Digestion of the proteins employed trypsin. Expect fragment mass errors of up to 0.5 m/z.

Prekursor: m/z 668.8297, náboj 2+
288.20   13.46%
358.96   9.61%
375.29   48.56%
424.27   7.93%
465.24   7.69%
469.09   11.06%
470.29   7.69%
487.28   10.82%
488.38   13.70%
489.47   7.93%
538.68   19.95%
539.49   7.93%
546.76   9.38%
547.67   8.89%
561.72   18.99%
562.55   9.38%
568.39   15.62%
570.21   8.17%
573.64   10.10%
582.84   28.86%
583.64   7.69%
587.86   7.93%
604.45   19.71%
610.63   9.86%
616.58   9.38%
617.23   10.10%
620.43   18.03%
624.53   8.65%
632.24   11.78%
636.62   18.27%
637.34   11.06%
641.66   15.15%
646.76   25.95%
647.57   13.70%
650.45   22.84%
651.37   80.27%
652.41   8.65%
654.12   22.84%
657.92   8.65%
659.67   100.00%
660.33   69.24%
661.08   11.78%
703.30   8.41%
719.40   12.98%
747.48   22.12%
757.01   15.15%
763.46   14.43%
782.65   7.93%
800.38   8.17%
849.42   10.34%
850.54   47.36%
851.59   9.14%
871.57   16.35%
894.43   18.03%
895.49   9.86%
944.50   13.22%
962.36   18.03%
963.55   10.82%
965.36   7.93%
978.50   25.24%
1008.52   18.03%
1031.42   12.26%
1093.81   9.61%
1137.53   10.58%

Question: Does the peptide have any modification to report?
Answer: The answer is yes: oxidation on M7.

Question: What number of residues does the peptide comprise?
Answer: Length: 12 residues.

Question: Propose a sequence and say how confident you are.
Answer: ATADQSM[Oxidation]QLSLR (near certain)

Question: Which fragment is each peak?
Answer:
- y(2), 288.20
- y(3), 375.29
- b(5), 487.28
- y(4), 488.38
- y(10)++, 582.84
- parent-H2O++, 659.67
- b(7)-H2O, 703.30
- y(6), 763.46
- b(8), 849.42
- y(7), 850.54
- y(7) M+1, 851.59
- b(9)-H2O, 944.50
- y(8), 978.50
- b(10)-H2O, 1031.42